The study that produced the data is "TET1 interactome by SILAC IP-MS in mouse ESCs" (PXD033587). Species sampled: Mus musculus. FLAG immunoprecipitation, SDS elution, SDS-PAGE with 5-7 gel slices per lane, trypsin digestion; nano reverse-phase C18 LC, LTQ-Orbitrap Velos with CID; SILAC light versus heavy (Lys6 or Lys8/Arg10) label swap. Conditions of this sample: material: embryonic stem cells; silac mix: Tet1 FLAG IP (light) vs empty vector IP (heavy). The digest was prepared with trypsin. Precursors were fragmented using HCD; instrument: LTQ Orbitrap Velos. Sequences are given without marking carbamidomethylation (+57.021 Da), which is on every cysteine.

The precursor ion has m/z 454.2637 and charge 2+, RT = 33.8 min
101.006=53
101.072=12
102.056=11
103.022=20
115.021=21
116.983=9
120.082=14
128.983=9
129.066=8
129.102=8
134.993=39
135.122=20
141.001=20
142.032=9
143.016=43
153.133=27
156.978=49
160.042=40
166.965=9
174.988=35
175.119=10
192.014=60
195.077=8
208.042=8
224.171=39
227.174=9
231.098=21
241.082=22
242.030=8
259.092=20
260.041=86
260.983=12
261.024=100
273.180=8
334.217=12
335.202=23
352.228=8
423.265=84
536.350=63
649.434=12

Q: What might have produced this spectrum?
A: EEILAQAK[+6.0201]
Confidence in the match: confident
Competing matches: none in contention

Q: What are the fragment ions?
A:
101.07,imm. Q
102.06,a1
135.12,y1-H2O
153.13,y1
224.17,y2
231.10,a2
241.08,b2-H2O
259.09,b2
334.22,y3-H2O
335.20,y3-NH3
352.23,y3
423.27,y4
536.35,y5
649.43,y6

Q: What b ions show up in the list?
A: b2.

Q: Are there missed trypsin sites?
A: It has none.

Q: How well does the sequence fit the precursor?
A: m/z (calc) = 454.2632; error = +1.2 ppm.